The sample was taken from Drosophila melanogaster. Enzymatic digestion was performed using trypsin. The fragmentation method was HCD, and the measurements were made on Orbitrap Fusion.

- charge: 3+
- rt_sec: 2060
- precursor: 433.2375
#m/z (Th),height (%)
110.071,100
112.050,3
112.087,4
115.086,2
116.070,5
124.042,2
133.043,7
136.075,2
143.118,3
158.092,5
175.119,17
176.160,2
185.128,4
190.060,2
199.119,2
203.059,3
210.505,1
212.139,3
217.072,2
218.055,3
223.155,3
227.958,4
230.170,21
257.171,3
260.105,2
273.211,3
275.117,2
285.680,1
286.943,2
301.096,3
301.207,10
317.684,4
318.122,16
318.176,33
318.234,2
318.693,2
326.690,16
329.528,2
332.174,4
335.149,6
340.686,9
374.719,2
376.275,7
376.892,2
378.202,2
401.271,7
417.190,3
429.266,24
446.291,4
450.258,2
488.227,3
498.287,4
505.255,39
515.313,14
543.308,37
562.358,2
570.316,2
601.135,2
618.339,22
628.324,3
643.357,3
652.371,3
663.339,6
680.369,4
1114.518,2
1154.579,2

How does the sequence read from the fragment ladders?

The precursor, m/z 433.2375 with charge state 3+, has neutral mass 1296.691 Da.

y-ion ladder, read starting at the C-terminus, from H2O plus a proton (19.018):
y1 175.119: +156.101 = R
y2 335.149: +160.030 = C(+57.02)
y4 505.255: +170.106 = possibly A + V, or G + L/I
y5 618.339: +113.084 = L/I
From the end of the y ladder to the whole peptide (MH+): 679.36 = an unresolved gap

Reading from the N-terminal end, the b series starts at a proton (1.007):
b1 301.207: +300.200 = A with the terminal +229.16
b2 429.266: +128.059 = Q
b3 543.308: +114.042 = N
b4 680.369: +137.061 = H

Partial sequence: [+229.1629]-AQNHL[gap 170.106]C[+57.0215]R. Each L may be isoleucine.

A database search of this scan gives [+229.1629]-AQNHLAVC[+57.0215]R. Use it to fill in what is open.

170.106 = AV (calculated 170.106)
The peptide's calculated mass is 1296.692 Da.

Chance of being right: 0.99
Fragment ions:
110.071,imm. H
112.087,imm. R-17
133.043,imm. C(cam)
158.092,y1-17
175.119,y1
185.128,internal-LA
230.170,tag ion
260.105,internal-VC[+57.0215]
273.211,a1
301.207,b1
318.122,y2-17
332.174,b4-17(2+)
335.149,y2
340.686,b4(2+)
378.202,y6(2+)
401.271,a2
417.190,y3-17
429.266,b2
488.227,y4-17
505.255,y4
515.313,a3
543.308,b3
618.339,y5
652.371,a4
663.339,b4-17
680.369,b4